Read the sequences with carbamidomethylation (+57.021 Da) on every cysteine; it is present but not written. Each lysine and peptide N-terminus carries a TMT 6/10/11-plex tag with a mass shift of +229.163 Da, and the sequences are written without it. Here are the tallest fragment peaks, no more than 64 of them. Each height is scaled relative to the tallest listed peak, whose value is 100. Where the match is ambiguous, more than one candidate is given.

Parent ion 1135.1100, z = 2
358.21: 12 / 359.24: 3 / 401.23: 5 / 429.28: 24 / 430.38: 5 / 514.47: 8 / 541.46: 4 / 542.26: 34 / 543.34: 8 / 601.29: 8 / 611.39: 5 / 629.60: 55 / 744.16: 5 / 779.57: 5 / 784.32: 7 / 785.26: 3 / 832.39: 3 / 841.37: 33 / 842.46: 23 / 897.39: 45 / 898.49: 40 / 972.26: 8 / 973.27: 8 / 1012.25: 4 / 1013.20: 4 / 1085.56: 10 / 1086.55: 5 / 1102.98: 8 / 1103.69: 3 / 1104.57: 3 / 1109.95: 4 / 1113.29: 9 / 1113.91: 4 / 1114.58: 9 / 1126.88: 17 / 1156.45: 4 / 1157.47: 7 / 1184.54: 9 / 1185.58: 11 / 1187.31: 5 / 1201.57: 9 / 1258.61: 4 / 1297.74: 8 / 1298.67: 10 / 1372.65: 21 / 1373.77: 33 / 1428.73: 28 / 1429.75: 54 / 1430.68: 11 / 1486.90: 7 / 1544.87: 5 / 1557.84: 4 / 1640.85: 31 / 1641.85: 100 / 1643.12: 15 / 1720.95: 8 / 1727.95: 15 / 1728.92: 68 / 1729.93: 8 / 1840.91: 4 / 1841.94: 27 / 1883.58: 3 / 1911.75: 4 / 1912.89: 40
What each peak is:
y6	784.32
y7	897.39
y9	1113.29
y10	1184.54
y11	1297.74
y12	1428.73
y14	1640.85
y15	1727.95
y16	1840.91
b1	358.21
b2	429.28
b3	542.26
b4	629.60
b6	841.37
b7	972.26
b8	1085.56
b9	1156.45
b11	1372.65
b4-H2O	611.39
a2	401.23
a3	514.47
a4	601.29
parent-NH3 2+	1126.88
b1 M+1	359.24
b2 M+1	430.38
b3 M+1	543.34
y6 M+1	785.26
b6 M+1	842.46
b8 M+1	1086.55
Top candidate: QALSPDMLATDLAYYLVR (confidence 0.99)
Modified residues: only the fixed ones
Chemical formula: C100[13C]4H166N23[15N]O30S
Theoretical neutral mass: 2268.2027 Da
Mass error: +1.2 ppm
Intensity explained: 45%
Backbone bonds with an ion: 10 of 17
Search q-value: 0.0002
From protein: Argininosuccinate lyase (Asl, Q91YI0)
Taxon: Mus musculus

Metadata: The material is from Mus musculus. Experimental condition: material: liver; strain: Collaborative Cross inbred strains (mixed); mixed: 10 Collaborative Cross mice of both sexes plus pooled reference channel. Protease for the digest: trypsin. The instrument was Orbitrap Fusion Lumos, and the fragmentation method was CID. The fragment scans are low resolution (about ±0.5 m/z).